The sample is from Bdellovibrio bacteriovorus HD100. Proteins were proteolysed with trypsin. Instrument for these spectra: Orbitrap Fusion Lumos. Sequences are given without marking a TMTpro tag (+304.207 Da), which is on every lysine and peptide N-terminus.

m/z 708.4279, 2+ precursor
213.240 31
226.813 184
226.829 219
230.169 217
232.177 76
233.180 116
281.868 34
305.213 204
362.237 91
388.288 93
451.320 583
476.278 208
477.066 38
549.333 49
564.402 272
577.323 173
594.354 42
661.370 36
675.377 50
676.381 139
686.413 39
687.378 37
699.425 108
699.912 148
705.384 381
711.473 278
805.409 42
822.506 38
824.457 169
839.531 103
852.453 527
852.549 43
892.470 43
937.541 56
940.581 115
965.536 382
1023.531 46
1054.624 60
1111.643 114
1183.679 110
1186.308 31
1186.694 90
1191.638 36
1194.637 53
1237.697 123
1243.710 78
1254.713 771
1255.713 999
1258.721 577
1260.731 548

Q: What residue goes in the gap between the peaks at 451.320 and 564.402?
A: The spacing of 113.082 matches leucine or isoleucine (L/I), whose residue mass is 113.084.

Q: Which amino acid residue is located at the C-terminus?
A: K, that is, lysine.

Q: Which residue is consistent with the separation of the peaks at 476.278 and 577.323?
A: Peak-to-peak difference 101.045; matches threonine (T), residue mass 101.048.

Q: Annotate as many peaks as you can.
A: y1 +K = 451.320 | y2 +I = 564.402 | y3 +F = 711.473 | y4 +Q = 839.531 | y5 +T = 940.581 | y6 +N = 1054.624 | b1 +G = 362.237 | b2 +N = 476.278 | b3 +T = 577.323 | b4 +Q = 705.384 | b5 +F = 852.453 | b6 +I = 965.536 | y4-NH3 = 822.506 | b4-H2O = 687.378 | a3 = 549.333 | a5 = 824.457 | a6 = 937.541 | prec-H2O++ = 699.425 | prec-NH3++ = 699.912 | whole tag = 305.213

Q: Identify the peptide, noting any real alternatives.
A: GNTQFIK
Match confidence: 99%

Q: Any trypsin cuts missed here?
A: No missed cleavages.

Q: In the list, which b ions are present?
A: b1, b2, b3, b4, b5 and b6.

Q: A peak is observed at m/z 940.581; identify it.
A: Peak at m/z 940.581, assigned y5: the last 5 residues (TQFIK), charge 1+.